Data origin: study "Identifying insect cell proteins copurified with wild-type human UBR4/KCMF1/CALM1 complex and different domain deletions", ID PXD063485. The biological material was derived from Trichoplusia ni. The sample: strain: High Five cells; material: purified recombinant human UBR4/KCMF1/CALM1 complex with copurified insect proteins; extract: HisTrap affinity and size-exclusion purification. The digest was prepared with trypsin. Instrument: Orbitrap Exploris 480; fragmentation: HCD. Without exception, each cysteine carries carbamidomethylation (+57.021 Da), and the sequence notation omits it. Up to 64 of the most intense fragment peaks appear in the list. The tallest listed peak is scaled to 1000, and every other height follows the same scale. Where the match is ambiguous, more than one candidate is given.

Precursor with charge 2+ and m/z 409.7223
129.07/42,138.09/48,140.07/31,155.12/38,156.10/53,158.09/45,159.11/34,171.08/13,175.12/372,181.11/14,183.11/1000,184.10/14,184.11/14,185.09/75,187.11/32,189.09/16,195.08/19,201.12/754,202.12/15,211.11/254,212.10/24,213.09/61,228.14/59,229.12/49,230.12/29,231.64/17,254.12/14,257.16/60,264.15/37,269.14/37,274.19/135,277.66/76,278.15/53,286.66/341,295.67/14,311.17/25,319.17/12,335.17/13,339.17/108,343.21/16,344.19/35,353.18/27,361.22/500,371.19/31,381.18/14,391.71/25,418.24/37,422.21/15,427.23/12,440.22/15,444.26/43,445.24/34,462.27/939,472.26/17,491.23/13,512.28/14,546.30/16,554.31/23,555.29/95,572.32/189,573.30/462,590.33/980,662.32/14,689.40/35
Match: EVQTSVR
Reliability: 0.99
Also possible: none close
PTMs: none; Molecular formula: C33H59N11O13; Precursor mass error: +0.8 ppm; Backbone bonds with an ion: 6 of 6; Protein: Histone H2B (LOC113507804, A0A7E5X2B8); Position in protein: 92-98; Protein's organism: Trichoplusia ni; Measured neutral mass: 817.430 Da; Order taken from the database: none
Peak annotations: 175.12 -> y1 | 274.19 -> y2 | 361.22 -> y3 | 462.27 -> y4 | 231.64 -> y4²⁺ | 590.33 -> y5 | 295.67 -> y5²⁺ | 689.40 -> y6 | 229.12 -> b2 | 158.09 -> y1-NH3 | 257.16 -> y2-NH3 | 343.21 -> y3-H2O | 344.19 -> y3-NH3 | 444.26 -> y4-H2O | 445.24 -> y4-NH3 | 572.32 -> y5-H2O | 573.30 -> y5-NH3 | 286.66 -> y5-H2O²⁺ | 211.11 -> b2-H2O | 339.17 -> b3-H2O | 440.22 -> b4-H2O | 201.12 -> a2 | 159.11 -> int SV-CO | 171.08 -> int TS-H2O | 187.11 -> int SV | 189.09 -> int TS | 202.12 -> int QT-CO | 212.10 -> int QT-H2O | 228.14 -> int VQ | 230.12 -> int QT